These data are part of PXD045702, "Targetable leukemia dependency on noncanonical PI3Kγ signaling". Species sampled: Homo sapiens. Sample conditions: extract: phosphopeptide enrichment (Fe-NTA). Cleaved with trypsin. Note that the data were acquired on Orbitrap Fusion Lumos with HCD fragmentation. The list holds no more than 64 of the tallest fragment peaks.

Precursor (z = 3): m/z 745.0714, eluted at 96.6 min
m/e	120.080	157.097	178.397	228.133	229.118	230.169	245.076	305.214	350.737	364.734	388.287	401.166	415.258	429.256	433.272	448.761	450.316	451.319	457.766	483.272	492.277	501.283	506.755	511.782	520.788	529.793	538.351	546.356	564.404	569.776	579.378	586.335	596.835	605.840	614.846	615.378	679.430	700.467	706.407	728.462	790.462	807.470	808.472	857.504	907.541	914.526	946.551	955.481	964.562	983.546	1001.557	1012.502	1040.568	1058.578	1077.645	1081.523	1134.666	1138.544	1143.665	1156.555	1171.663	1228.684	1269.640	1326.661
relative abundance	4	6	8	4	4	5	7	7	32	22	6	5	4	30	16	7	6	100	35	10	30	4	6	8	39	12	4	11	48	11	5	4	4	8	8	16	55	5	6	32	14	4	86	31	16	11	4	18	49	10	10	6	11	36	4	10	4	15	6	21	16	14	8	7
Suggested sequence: (tmtpro)-QLS(ph)LEGSGLGVEDLK(tmtpro), almost certain
Mods: a TMTpro tag on the N-terminus, phosphorylation on S3 and a TMTpro tag on K15
Elemental formula: C82[13C]14H164N19[15N]4O34P
Precursor error: +1.1 ppm
Protein match: Synergin gamma (SYNRG, Q9UMZ2)
Protein positions: 750-764
Neutral mass: 2232.192 Da
Residues the ladder does not order: S3-E5
Fragment ions: 157.097: internal GV | 228.133: internal GLG | 229.118: internal VE | 245.076: internal ED | 305.214: whole tag | 401.166: internal GVED | 433.272: b1 | 451.319: y1 | 546.356: b2 | 564.404: y2 | 615.378: b3-H3PO4 | 679.430: y3 | 728.462: b4-H3PO4 | 790.462: y4-H2O | 808.472: y4 | 857.504: b5-H3PO4 | 907.541: y5 | 914.526: b6-H3PO4 | 946.551: y6-H2O | 955.481: b5 | 964.562: y6 | 1001.557: b7-H3PO4 | 1012.502: b6 | 1058.578: b8-H3PO4 | 1077.645: y7 | 1081.523: b7-H2O | 1134.666: y8 | 1138.544: b8-H2O | 1156.555: b8 | 1171.663: b9-H3PO4 | 1228.684: b10-H3PO4 | 1269.640: b9 | 1326.661: b10